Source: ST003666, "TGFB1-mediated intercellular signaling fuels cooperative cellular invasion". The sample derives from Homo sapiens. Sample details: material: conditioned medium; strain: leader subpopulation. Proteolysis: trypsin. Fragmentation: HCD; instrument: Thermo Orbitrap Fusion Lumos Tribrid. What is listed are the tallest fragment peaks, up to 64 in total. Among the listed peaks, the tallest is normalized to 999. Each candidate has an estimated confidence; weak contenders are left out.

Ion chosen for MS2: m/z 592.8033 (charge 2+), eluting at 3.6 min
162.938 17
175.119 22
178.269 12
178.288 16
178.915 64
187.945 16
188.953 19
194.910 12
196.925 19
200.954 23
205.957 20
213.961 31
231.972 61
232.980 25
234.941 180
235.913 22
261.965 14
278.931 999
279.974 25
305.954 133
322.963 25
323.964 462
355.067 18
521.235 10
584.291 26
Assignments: 175.12: y1 +R, 584.29: prec-NH3++
Putative peptide: RPEANEALER
Chance of being right: 30%
Observed mass: 1183.592 Da